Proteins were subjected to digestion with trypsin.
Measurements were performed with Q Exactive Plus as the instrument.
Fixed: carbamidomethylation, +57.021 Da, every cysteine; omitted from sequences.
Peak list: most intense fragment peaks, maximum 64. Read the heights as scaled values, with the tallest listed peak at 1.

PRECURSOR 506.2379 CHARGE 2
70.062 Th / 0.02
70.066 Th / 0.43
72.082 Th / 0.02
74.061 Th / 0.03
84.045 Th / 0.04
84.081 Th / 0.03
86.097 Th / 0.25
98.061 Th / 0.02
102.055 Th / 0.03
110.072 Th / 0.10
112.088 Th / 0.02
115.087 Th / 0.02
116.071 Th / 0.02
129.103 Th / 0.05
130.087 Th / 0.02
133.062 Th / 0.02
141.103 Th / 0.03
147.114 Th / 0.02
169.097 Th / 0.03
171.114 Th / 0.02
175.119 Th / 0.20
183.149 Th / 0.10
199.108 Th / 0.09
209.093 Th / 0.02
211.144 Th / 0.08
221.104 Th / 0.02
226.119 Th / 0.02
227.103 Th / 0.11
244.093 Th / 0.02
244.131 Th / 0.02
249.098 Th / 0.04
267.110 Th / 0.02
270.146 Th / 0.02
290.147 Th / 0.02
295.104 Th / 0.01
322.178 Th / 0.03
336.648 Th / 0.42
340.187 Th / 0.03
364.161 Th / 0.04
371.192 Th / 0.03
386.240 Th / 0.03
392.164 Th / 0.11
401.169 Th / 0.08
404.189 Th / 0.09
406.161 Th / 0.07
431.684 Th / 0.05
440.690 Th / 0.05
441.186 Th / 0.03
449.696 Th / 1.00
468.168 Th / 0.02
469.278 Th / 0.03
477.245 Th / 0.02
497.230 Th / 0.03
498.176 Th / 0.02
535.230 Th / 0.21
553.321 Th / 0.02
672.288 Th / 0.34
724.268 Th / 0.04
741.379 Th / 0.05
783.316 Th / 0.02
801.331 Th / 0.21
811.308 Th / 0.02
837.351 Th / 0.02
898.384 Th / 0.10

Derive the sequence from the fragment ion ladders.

At charge 2+, a precursor m/z of 506.2379 gives a neutral mass of 1010.461 Da.

With water plus a proton (19.018) as the starting point, the y ladder from the C-terminus reads:
y1 175.119: +156.101 = R
y2 290.147: +115.028 = D
y3 404.189: +114.042 = N
y4 535.230: +131.041 = M
y5 672.288: +137.058 = H
y6 801.331: +129.043 = E
y7 898.384: +97.053 = P
From the final y ion to the full peptide (MH+): 113.08 = L/I

b ions, from the N-terminus, starting at a proton (1.007):
b2 211.144: +210.137 = a gap consistent with L/I + P
b3 340.187: +129.043 = E
b4 477.245: +137.058 = H
b(n) 837.351: +360.106 = a stretch that the mass alone does not identify
MH+ - H2O - last b ion: 156.11 = R

The assignment is LPEHMNDR, and calculation gives its mass as 1010.460 Da. The masses do not tell L from I, so that choice is not read from the ladders.

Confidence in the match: secure, 99%
Assignments: 175.119: y1 | 290.147: y2 | 404.189: y3 | 535.230: y4 | 672.288: y5 | 336.648: y5²⁺ | 801.331: y6 | 401.169: y6²⁺ | 898.384: y7 | 449.696: y7²⁺ | 211.144: b2 | 340.187: b3 | 477.245: b4 | 837.351: b7 | 783.316: y6-H2O | 392.164: y6-H2O²⁺ | 440.690: y7-H2O²⁺ | 441.186: y7-NH3²⁺ | 322.178: b3-H2O | 183.149: a2 | 497.230: prec-H2O²⁺ | 199.108: int(PE-CO) | 209.093: int(PE-H2O) | 227.103: int(PE) | 249.098: int(EH-H2O) | 267.110: int(EH) | 364.161: int(PEH) | 498.176: int(HMND) | 724.268: int(PEHMND) | 70.066: imm. P | 84.045: imm. E-H2O | 86.097: imm. L/I | 102.055: imm. E | 110.072: imm. H | 112.088: imm. R-NH3